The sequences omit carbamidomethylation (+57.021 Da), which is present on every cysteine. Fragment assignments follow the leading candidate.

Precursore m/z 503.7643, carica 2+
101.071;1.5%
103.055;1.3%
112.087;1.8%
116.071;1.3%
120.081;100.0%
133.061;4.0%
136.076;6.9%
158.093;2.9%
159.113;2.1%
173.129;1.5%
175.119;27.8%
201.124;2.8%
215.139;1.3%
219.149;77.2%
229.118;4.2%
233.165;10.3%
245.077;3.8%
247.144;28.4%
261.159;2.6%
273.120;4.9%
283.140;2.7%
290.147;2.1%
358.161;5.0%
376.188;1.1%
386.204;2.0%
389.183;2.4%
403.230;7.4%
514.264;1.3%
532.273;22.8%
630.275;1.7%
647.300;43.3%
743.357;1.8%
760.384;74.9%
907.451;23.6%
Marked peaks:
y1	175.12
y2	290.15
y3	403.23
y4	532.27
y5	647.30
y6	760.38
y7	907.45
b2	247.14
y1-NH3	158.09
y2-NH3	273.12
y3-NH3	386.20
y4-H2O	514.26
y5-NH3	630.28
y6-NH3	743.36
a2	219.15
internal LD-CO	201.12
internal LD	229.12
internal FL-CO	233.17
internal DE	245.08
internal FL	261.16
internal LDE	358.16
internal FLD	376.19
immonium R-NH3	112.09
immonium F	120.08
Peptide call: VFLDEIDR
Est. probability: 0.99
Modified residues: none
Precursor mass error: +0.9 ppm
Backbone bonds with an ion: 7 of 7
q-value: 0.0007
Stretches of unproven order: none

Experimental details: Protease: trypsin. Instrument: Q Exactive HF (fragmentation by HCD).